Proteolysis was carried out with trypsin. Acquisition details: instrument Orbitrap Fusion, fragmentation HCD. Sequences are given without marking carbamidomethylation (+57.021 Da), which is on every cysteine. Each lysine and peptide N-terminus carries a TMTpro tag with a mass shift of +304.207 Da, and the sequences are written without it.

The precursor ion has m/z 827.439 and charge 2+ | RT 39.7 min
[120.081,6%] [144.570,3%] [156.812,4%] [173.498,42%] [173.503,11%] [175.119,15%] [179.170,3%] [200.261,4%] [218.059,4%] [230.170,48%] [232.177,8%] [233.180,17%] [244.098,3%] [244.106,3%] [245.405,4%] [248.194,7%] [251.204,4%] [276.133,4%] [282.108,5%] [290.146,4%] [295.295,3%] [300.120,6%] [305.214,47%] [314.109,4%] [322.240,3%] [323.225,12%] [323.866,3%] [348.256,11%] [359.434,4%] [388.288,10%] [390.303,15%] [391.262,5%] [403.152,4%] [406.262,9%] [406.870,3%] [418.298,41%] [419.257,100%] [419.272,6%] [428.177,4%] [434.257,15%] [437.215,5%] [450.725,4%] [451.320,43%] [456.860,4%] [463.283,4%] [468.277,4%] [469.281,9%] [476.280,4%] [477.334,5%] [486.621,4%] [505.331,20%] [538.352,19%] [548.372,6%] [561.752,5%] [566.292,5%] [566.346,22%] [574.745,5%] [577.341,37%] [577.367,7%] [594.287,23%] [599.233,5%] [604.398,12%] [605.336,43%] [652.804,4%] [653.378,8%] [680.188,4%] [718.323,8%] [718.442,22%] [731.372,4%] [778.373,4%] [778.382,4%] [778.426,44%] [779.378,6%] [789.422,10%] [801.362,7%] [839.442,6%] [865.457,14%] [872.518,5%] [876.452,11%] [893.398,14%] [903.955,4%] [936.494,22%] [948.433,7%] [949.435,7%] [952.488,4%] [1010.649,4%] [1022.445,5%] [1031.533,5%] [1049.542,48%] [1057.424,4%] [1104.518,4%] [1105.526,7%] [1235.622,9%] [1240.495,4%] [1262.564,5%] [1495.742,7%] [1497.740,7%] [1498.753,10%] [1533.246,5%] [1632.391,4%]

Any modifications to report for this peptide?
None to report.

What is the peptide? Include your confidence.
NWPSSPDDK
Estimated probability: 0.99

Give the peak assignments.
282.108: int(SPD-H2O), 300.120: int(SPD), 305.214: tag ion, 391.262: a1, 419.257: b1, 451.320: y1, 566.346: y2, 577.341: a2, 599.233: int(PSSPDD), 605.336: b2, 778.426: y4, 789.422: b4, 865.457: y5, 876.452: b5, 952.488: y6, 1031.533: y7-H2O, 1049.542: y7, 1235.622: y8

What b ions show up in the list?
b1, b2, b4 and b5.

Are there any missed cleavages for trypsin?
Missed cleavages: none.

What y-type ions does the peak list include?
y1, y2, y4, y5, y6, y7 and y8.